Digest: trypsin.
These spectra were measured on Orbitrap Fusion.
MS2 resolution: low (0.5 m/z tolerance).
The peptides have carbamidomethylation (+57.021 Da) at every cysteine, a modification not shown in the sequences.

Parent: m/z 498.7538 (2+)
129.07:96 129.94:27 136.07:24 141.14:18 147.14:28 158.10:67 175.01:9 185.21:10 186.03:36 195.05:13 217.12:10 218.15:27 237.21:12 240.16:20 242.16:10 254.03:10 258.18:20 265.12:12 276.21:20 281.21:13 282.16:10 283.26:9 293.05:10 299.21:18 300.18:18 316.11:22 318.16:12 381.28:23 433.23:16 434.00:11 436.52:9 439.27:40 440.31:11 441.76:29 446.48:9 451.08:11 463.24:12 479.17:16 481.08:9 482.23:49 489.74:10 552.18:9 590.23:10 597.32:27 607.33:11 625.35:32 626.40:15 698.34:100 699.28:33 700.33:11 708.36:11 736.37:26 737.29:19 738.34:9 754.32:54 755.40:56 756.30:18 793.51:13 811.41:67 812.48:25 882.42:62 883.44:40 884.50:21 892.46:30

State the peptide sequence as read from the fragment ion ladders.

The precursor, m/z 498.7538 with charge state 2+, has neutral mass 995.493 Da.

y series | from C-terminus | start H2O + H+ (19.018):
y1 147.14: +128.12 = K/Q
y2 218.15: +71.01 = A
y3 381.28: +163.13 = Y
y4 482.23: +100.95 = T
y5 597.32: +115.09 = D
y6 698.34: +101.02 = T
y7 811.41: +113.07 = L/I
y8 882.42: +71.01 = A
From: last y ion; to: whole peptide (MH+); difference: 114.08 = N

b series, reading in from the N-terminus, initial value a proton (1.007):
b2 186.03: +185.02 = a mass that would fit A + N, or G + K/Q
b3 299.21: +113.18 = L/I

Assigned peptide NALTDTYAK, theoretical mass 995.492 Da. The mass differences alone cannot distinguish L from I or K from Q.

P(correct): 0.99
Interpreted peaks: 129.07 = y1-H2O, 136.07 = Imm-Y, 147.14 = y1, 158.10 = a2, 186.03 = b2, 218.15 = y2, 281.21 = b3-H2O, 299.21 = b3, 381.28 = y3, 441.76 = y8(2+), 482.23 = y4, 489.74 = precursor-H2O(2+), 597.32 = y5, 698.34 = y6, 699.28 = y6 13C, 811.41 = y7, 812.48 = y7 13C, 882.42 = y8, 883.44 = y8 13C